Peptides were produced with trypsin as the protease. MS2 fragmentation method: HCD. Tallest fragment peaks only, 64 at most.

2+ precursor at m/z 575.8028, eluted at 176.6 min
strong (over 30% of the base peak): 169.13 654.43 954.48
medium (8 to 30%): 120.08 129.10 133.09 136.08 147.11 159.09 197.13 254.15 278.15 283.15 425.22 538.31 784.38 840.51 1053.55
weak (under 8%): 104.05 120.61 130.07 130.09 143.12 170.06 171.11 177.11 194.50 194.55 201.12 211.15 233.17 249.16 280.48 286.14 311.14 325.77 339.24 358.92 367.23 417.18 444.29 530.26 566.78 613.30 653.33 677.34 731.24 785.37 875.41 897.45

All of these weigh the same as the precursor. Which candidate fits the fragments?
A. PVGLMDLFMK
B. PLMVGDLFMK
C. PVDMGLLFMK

PVGLMDLFMK, choice A.

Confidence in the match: 99%
Ions assigned: 104.05 (immonium M) | 120.08 (immonium F) | 129.10 (y(1)-H2O) | 130.09 (y(1)-NH3) | 143.12 (int(GL-CO)) | 147.11 (y(1)) | 169.13 (a(2)) | 171.11 (int(GL)) | 197.13 (b(2)) | 254.15 (b(3)) | 278.15 (y(2)) | 339.24 (a(4)) | 367.23 (b(4)) | 417.18 (int(GLMD)) | 425.22 (y(3)) | 538.31 (y(4)) | 613.30 (b(6)) | 653.33 (y(5)) | 784.38 (y(6)) | 897.45 (y(7)) | 954.48 (y(8)) | 1053.55 (y(9))